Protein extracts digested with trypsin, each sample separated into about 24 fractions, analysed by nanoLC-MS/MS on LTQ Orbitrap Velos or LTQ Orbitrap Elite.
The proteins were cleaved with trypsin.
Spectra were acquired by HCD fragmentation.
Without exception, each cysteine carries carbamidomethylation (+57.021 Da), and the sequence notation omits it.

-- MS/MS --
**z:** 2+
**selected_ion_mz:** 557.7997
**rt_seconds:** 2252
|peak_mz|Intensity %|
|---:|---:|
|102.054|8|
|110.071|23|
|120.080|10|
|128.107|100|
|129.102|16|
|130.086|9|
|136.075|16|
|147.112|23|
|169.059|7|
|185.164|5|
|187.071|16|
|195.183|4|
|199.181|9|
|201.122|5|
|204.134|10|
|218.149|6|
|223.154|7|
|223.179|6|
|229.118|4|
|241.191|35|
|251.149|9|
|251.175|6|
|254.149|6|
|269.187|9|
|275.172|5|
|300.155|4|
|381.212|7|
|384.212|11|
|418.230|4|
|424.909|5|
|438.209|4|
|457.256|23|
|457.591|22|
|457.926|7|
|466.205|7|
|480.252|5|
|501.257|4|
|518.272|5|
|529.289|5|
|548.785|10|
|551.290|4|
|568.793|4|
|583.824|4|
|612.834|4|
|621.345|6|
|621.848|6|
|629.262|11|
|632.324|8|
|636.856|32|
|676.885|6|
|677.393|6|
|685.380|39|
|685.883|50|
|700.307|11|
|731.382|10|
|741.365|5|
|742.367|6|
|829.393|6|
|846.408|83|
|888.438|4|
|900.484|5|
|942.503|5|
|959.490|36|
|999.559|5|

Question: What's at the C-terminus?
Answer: K, that is, lysine.

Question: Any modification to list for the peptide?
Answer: Yes, acetylation on the N-terminus.

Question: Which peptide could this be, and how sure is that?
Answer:
- [+42.0106]-LIDVNHYAK: almost certain

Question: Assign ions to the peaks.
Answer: 128.107 a1+ | 846.408 y7+ | 959.490 y8+ | 241.191 a2+ | 110.071 imm H | 147.112 y1+ | 136.075 imm Y | 129.102 y1-H2O+ | 384.212 b3+ | 731.382 y6+ | 548.785 prec-H2O++ | 269.187 b2+ | 130.086 y1-NH3+ | 466.205 internal-DVNH | 381.212 y3+ | 218.149 y2+ | 251.175 b2-H2O+ | 829.393 y7-NH3+ | 480.252 y8++ | 201.122 y2-NH3+ | 518.272 y4+ | 229.118 internal-ID

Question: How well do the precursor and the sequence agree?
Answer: Theoretical m/z 557.7982; mass error +2.7 ppm.

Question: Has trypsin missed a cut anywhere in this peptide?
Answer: There are none.

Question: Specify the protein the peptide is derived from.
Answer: Spectrin alpha chain, non-erythrocytic 1 (SPTAN1, Q13813), residues 638 to 646.